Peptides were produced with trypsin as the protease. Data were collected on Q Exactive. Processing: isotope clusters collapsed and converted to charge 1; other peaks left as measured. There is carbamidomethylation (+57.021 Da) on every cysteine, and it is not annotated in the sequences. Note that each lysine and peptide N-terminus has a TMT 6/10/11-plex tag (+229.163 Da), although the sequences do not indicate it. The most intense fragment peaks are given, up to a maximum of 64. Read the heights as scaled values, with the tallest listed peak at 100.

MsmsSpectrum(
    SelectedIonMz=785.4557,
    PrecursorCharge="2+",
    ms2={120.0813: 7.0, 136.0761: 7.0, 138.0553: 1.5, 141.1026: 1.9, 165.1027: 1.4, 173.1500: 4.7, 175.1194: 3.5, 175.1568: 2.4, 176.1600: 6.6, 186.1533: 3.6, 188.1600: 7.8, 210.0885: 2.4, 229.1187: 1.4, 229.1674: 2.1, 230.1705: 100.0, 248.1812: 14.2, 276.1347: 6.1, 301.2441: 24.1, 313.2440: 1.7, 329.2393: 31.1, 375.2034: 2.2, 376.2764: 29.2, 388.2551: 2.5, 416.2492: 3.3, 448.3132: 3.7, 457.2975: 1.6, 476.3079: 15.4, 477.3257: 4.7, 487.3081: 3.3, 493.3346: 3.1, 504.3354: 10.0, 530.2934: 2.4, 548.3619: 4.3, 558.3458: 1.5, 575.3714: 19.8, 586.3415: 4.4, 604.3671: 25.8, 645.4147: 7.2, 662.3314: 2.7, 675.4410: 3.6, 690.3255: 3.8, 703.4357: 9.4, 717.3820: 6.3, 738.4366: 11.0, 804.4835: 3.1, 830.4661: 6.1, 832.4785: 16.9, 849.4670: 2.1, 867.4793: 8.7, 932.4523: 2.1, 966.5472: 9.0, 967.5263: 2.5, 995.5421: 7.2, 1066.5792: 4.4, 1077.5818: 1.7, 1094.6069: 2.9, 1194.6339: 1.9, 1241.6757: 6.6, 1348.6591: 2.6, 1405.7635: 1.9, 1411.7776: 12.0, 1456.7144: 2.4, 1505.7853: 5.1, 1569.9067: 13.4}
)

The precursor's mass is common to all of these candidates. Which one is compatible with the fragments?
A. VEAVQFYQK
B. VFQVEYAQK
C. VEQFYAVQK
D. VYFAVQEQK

Result: B, VFQVEYAQK. Compare the matched b and y ions: 6 for A, 16 for B, 8 for C and 6 for D.

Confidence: very high
Peak identities:
- y1, 376.2764
- y2, 504.3354
- y3, 575.3714
- y4, 738.4366
- y5, 867.4793
- y6, 966.5472
- y7, 1094.6069
- y8, 1241.6757
- b1, 329.2393
- b2, 476.3079
- b3, 604.3671
- b4, 703.4357
- b5, 832.4785
- b6, 995.5421
- b7, 1066.5792
- b8, 1194.6339
- y2-NH3, 487.3081
- y3-NH3, 558.3458
- y5-H2O, 849.4670
- y7-NH3, 1077.5818
- a1, 301.2441
- a2, 448.3132
- a4, 675.4410
- a5, 804.4835
- parent, 1569.9067
- internal-VE, 229.1187
- internal-FQ, 276.1347
- internal-FQV, 375.2034
- F immonium, 120.0813
- Y immonium, 136.0761
- whole tag, 230.1705